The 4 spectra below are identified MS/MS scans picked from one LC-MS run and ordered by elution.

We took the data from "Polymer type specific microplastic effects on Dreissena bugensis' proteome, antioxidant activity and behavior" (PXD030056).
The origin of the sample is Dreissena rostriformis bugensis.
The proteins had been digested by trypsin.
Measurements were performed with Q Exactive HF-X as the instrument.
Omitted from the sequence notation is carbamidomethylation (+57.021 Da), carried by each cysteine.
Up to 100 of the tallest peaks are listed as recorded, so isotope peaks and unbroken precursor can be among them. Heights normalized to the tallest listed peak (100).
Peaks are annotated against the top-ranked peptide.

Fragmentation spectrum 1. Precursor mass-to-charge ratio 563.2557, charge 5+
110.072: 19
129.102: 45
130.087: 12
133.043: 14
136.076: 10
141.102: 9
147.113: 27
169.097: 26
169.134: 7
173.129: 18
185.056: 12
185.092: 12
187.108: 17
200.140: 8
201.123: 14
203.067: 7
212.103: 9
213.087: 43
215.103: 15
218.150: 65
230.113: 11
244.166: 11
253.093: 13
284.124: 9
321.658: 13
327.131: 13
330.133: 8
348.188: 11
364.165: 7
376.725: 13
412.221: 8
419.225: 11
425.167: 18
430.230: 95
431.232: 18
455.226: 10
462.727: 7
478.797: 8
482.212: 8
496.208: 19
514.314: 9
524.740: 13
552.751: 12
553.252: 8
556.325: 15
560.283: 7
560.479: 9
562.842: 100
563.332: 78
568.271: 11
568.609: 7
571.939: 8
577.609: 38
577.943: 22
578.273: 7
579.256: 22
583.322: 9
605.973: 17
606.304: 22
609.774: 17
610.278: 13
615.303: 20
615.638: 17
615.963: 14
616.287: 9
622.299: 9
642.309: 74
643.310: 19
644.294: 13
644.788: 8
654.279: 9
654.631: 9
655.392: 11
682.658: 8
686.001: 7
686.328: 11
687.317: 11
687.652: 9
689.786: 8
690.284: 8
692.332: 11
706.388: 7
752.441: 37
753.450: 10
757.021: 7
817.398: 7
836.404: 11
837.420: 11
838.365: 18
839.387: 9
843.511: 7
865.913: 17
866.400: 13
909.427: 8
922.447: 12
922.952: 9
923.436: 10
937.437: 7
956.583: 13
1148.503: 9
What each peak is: 110.072 = imm(H); 129.102 = y1-H2O; 130.087 = y1-NH3; 133.043 = imm(C(cam)); 136.076 = imm(Y); 147.113 = y1; 187.108 = y2-NH3; 348.188 = y4; 419.225 = y5; 496.208 = b9(2+); 524.740 = y11(2+); 552.751 = b10(2+); 553.252 = b10(2+) iso1; 579.256 = y6; 609.774 = b11(2+); 610.278 = b11(2+) iso1; 689.786 = b12(2+); 690.284 = b12(2+) iso1; 692.332 = y7; 836.404 = y9; 839.387 = b15(2+); 866.400 = y25(3+)
Suggested sequence: TNHHGHSGYLNCVTVSPDGSLCASGGK
Confidence: secure
Formula: C115H178N38O41S2 | Share of listed intensity explained: 20% | Protein match: Small ribosomal subunit protein RACK1 (DPMN_025472, A0A9D4LPD0) | Protein positions: 182-208 | Stretches of unproven order: T1-N2, H3-Y9, V13-V15, P17-D18, G19-S20, S24-G26
Probable second peptide in the scan: IQEHSDQVPVGNIPR [z=3] - 655.392 = y6; 752.441 = y7; 838.365 = b7; 937.437 = b8

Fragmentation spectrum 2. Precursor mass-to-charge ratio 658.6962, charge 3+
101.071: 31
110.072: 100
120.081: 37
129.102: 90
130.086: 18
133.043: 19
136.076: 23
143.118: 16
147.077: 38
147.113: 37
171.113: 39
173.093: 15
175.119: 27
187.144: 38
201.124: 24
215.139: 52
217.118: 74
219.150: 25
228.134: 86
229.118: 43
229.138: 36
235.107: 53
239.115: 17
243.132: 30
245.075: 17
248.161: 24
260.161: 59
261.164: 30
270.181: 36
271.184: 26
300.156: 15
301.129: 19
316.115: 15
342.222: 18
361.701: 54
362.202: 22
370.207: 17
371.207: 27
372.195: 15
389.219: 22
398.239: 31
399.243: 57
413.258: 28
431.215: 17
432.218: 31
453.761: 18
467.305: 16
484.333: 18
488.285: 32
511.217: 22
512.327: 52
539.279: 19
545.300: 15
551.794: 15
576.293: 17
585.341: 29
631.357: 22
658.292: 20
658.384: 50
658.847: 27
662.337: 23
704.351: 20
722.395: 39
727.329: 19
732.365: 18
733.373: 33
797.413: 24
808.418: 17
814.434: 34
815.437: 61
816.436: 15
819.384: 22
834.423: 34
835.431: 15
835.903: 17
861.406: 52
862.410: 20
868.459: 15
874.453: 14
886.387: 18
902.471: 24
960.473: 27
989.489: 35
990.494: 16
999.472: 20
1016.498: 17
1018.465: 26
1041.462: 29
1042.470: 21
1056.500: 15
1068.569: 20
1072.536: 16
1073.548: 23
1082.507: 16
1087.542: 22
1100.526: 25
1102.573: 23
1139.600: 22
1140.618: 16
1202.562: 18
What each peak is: 110.072 = imm(H); 129.102 = y1-H2O; 130.086 = y1-NH3; 147.113 = y1; 361.701 = b7(2+); 362.202 = b7(2+) iso1; 453.761 = b9(2+); 545.300 = b11-NH3(2+); 585.341 = b6; 722.395 = b7; 797.413 = y7; 808.418 = b16(2+); 868.459 = y8; 1068.569 = y10; 1139.600 = y11
Suggested sequence: KGNTALHIASLAGHEDIVK
Confidence: probable
Formula: C86H144N26O27 | Share of listed intensity explained: 18% | Protein match: Ankyrin (DPMN_032706, A0A9D4RKC4) | Protein positions: 81-99 | Stretches of unproven order: K1-L6, S10-L11, G13-D16, I17-V18

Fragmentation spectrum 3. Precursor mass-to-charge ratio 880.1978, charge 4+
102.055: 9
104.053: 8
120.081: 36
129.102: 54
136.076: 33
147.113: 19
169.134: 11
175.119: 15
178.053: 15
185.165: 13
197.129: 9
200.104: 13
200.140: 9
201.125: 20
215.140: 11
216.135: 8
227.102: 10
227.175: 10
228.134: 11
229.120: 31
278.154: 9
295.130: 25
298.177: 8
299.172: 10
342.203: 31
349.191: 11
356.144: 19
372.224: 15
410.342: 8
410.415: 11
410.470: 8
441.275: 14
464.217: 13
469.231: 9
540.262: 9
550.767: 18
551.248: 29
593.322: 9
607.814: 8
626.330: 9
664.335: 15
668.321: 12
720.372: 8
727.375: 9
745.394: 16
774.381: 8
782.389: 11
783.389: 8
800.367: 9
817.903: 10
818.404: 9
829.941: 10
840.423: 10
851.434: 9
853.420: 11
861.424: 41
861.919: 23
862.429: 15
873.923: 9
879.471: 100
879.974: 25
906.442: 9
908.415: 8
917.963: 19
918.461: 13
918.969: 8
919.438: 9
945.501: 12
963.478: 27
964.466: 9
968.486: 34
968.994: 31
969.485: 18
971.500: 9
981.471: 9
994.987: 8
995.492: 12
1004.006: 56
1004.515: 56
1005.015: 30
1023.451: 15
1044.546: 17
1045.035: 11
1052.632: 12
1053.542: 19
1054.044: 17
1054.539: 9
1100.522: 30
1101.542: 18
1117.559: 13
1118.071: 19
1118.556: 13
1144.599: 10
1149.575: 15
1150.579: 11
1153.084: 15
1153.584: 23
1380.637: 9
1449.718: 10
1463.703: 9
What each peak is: 102.055 = imm(E); 104.053 = imm(M); 129.102 = y1-H2O; 147.113 = y1; 278.154 = y2; 298.177 = int. PVT; 299.172 = int. AQV; 349.191 = y3; 356.144 = int. PEE; 372.224 = int. KSVG; 464.217 = y4; 469.231 = int. PEEI; 540.262 = int. PEEIA; 550.767 = b10(2+); 551.248 = y5; 626.330 = b6-H2O; 664.335 = y6; 668.321 = int. PEEIAQ; 727.375 = b7-H2O; 745.394 = b7; 782.389 = y15(2+); 817.903 = y16(2+); 818.404 = y16(2+) iso1; 861.424 = y17(2+); 861.919 = y17(2+) iso1; 906.442 = y8; 917.963 = y18(2+); 918.461 = y18(2+) iso1; 918.969 = y18(2+) iso2; 963.478 = y9; 968.486 = y19(2+); 968.994 = y19(2+) iso1; 971.500 = b9; 994.987 = y20-H2O(2+); 995.492 = y20-NH3(2+); 1004.006 = y20(2+); 1004.515 = y20(2+) iso1; 1005.015 = y20(2+) iso2; 1044.546 = y10-H2O; 1045.035 = y21-NH3(2+); 1053.542 = y21(2+); 1054.044 = y21(2+) iso1; 1054.539 = y21(2+) iso2; 1100.522 = b10; 1117.559 = y22(2+); 1118.071 = y22(2+) iso1; 1149.575 = y11; 1150.579 = y11 iso1; 1153.084 = y23(2+); 1153.584 = y23(2+) iso1; 1449.718 = y14
Suggested sequence: MSKPVTTPEEIAQVATISANGDKSVGELISDAMK
Confidence: secure
Formula: C149H253N39O54S2 | Share of listed intensity explained: 55% | Protein match: Heat shock protein 60 (DPMN_062056, A0A9D4HIY9) | Protein positions: 163-196 | Stretches of unproven order: M1-T7, P8-E9, G21-K23, S24-V25, E27-L28

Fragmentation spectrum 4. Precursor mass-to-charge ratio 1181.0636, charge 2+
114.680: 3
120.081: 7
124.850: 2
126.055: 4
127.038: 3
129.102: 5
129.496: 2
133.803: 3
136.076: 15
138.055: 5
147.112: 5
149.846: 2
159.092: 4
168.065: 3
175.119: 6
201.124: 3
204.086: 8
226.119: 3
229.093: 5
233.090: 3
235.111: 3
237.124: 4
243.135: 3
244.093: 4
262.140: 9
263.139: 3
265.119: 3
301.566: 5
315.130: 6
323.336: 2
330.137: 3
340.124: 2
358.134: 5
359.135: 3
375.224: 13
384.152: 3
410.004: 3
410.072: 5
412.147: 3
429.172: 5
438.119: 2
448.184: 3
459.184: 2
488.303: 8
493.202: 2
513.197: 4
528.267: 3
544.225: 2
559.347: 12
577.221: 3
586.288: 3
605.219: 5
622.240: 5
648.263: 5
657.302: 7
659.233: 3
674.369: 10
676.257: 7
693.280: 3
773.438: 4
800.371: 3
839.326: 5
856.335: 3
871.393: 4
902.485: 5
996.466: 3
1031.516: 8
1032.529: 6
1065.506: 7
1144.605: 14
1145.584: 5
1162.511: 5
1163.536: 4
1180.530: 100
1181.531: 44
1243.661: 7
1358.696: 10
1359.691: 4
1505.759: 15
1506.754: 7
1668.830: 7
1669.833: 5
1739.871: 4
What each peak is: 120.081 = imm(F); 129.102 = y1-H2O; 136.076 = imm(Y); 147.112 = y1; 229.093 = int. NN; 237.124 = a2; 244.093 = int. NE; 262.140 = y2; 265.119 = b2; 315.130 = int. NEA; 330.137 = int. TNN; 340.124 = int. NNE-H2O; 358.134 = int. NNE; 375.224 = y3; 429.172 = int. NNEA; 459.184 = int. TNNE; 488.303 = y4; 493.202 = b4; 559.347 = y5; 605.219 = b5-NH3; 622.240 = b5; 674.369 = y6; 676.257 = b6-NH3; 693.280 = b6; 773.438 = y7; 839.326 = b7-NH3; 856.335 = b7; 902.485 = y8; 1031.516 = y9; 1144.605 = y10; 1243.661 = y11; 1358.696 = y12; 1359.691 = y12 iso1; 1505.759 = y13; 1506.754 = y13 iso1; 1668.830 = y14; 1669.833 = y14 iso1; 1739.871 = y15
Suggested sequence: YTNNEAYFDVIEEVDAIIDK
Confidence: secure
Formula: C106H157N23O38 | Share of listed intensity explained: 44% | Protein match: MHD domain-containing protein (DPMN_056118, A0A9D4HR79) | Protein positions: 175-194 | Stretches of unproven order: Y1-T2